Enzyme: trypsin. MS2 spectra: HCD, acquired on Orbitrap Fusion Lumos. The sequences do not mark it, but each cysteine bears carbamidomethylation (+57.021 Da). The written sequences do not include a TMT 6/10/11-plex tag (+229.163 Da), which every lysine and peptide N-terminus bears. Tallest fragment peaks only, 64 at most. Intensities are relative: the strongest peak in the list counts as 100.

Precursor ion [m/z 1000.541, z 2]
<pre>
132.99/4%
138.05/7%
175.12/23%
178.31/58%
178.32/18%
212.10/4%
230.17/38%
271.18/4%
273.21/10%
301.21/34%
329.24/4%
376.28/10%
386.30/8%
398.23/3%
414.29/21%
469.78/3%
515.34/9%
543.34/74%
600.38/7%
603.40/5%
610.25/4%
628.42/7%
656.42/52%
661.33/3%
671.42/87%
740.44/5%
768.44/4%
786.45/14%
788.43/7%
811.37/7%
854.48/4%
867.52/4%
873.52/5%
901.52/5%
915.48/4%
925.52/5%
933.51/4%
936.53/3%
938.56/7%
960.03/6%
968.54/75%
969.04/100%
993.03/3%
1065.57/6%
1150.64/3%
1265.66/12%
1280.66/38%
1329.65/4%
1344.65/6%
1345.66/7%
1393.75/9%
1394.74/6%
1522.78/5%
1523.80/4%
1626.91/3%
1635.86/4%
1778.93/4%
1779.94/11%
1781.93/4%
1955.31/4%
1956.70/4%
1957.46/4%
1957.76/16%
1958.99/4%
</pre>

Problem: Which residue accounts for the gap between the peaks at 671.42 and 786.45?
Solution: The difference is 115.03, which corresponds to asparagine (N) with deamidation, residue mass 115.03.

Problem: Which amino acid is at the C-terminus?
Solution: It is arginine (R).

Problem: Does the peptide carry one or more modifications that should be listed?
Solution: Yes, it carries oxidation on M8 and deamidation on N10.

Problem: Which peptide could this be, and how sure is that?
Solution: AIELPNAM[Oxidation]EN[Deamidated]AGAALIR (prob. 99%)

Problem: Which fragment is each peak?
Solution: 969.04 -> precursor-CH4SO²⁺ isotope, 671.42 -> y7, 968.54 -> precursor-CH4SO²⁺, 543.34 -> b3, 656.42 -> b4, 1280.66 -> y13-CH4SO, 230.17 -> whole tag, 301.21 -> b1, 175.12 -> y1, 414.29 -> b2, 786.45 -> y8, 1265.66 -> b10-CH4SO, 273.21 -> a1, 1393.75 -> y14-CH4SO, 515.34 -> a3, 386.30 -> a2, 628.42 -> a4, 938.56 -> b7, 600.38 -> y6, 1345.66 -> y13 isotope, 1344.65 -> y13, 271.18 -> y2-NH3, 867.52 -> b6, 1329.65 -> b10, 212.10 -> internal-PN, 1150.64 -> b9-CH4SO

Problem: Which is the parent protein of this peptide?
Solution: Chaperonin 60 subunit alpha 1, chloroplastic (CPN60A1, P21238), residues 103 to 119 (not unique: other genes encoding it, 1).

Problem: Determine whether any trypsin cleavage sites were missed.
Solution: Zero missed sites.